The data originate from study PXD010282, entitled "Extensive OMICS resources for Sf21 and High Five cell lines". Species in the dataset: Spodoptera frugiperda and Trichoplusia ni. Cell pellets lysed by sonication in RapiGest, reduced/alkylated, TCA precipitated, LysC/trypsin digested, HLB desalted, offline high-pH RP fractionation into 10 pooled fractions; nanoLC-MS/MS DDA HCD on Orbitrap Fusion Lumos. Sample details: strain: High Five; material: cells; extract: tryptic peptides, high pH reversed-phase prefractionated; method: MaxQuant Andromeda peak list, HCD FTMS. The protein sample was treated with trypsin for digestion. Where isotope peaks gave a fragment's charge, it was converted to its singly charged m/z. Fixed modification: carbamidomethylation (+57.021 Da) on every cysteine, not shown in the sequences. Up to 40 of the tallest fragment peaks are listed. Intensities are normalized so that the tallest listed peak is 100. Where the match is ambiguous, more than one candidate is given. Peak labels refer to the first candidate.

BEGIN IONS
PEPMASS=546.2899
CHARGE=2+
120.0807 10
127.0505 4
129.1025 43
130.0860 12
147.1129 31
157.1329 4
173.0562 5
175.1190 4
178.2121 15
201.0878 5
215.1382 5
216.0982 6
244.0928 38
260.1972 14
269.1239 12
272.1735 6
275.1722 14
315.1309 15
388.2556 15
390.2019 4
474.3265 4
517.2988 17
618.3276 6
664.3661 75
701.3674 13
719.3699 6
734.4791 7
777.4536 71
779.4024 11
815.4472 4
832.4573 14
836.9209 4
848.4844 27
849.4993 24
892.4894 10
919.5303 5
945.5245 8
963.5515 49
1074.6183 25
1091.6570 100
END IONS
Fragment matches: 120.0807 -> imm F; 129.1025 -> y(1)-H2O; 130.0860 -> y(1)-NH3; 147.1129 -> y(1); 173.0562 -> b(2); 216.0982 -> a(3); 244.0928 -> b(3); 275.1722 -> y(3); 315.1309 -> b(4); 388.2556 -> y(4); 390.2019 -> internal LFE; 517.2988 -> y(5); 664.3661 -> y(6); 777.4536 -> y(7); 848.4844 -> y(8); 919.5303 -> y(9)
Suggested sequence: GDAALFELGAK
Conf.: 0.99
Other contenders: none in contention
PTMs: none | Theoretical neutral mass: 1090.5659 Da | Precursor mass error: -0.6 ppm | Explained intensity: 52% | Backbone bonds with an ion: 8 of 10 | Precursor neutral mass: 1090.565 Da | Stretches of unproven order: G1-D2, G9-A10